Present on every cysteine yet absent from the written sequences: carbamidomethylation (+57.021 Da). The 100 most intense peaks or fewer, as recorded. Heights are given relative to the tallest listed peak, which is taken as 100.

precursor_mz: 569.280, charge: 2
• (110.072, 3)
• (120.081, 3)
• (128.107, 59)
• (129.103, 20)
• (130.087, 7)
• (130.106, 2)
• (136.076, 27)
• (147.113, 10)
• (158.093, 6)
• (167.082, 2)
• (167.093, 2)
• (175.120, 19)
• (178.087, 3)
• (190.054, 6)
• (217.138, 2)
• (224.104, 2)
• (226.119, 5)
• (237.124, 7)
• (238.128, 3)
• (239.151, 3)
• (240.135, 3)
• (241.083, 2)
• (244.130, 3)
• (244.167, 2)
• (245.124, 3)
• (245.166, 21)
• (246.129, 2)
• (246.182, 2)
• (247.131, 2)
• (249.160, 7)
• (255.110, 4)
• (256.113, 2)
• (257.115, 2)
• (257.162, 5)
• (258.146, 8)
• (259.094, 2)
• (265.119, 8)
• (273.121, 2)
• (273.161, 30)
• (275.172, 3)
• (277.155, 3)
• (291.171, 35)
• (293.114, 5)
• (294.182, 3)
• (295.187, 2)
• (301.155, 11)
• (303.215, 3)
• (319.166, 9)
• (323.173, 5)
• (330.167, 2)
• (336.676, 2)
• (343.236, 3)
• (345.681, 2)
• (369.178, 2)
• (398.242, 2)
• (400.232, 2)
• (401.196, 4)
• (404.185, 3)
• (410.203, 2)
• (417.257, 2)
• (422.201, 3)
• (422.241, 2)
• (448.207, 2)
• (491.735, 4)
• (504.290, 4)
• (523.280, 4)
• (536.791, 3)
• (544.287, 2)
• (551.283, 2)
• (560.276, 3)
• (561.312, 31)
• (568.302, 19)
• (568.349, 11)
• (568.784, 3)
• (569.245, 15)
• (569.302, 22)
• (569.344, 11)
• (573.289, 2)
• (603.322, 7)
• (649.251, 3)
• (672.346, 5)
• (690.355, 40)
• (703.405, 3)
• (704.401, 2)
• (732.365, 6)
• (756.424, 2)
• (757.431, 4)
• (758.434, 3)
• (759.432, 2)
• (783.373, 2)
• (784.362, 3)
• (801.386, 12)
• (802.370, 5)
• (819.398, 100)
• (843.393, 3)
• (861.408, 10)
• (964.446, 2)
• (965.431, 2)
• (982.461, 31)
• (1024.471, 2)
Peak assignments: 175.12 = y1 | 303.22 = y2 | 417.26 = y3 | 504.29 = y4 | 561.31 = y5 | 690.36 = y6 | 345.68 = y6^2+ | 819.40 = y7 | 410.20 = y7^2+ | 982.46 = y8 | 491.74 = y8^2+ | 319.17 = b2 | 448.21 = b3 | 158.09 = y1-NH3 | 400.23 = y3-NH3 | 544.29 = y5-NH3 | 672.35 = y6-H2O | 336.68 = y6-H2O^2+ | 801.39 = y7-H2O | 802.37 = y7-NH3 | 401.20 = y7-H2O^2+ | 964.45 = y8-H2O | 965.43 = y8-NH3 | 301.16 = b2-H2O | 128.11 = a1 | 291.17 = a2 | 560.28 = p-H2O^2+ | 241.08 = EE-H2O internal | 259.09 = EE internal | 265.12 = YE-CO internal | 293.11 = YE internal | 136.08 = immonium Y
Ranked matches:
1. (ac)-LYEEGSNKR (prob. 99%)
Modified residues: acetylation on the N-terminus
Molecular formula: C48H76N14O18
Calculated monoisotopic mass: 1136.5462 Da
Matched intensity: 56%
Protein match: Proteasome subunit alpha type-3 (PSMA3, P25788)
Location: 58-66
Protein's organism: Homo sapiens
Order not shown by the fragments: none

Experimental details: This sample is of Homo sapiens origin. Sample conditions: clinical group: histologically normal; time: adult; material: retina; extract: SDS-PAGE gel protein fractionation; method: gel fractionation, LTQ Orbitrap Elite; fraction: 18. The digestion used trypsin. Fragmented using HCD.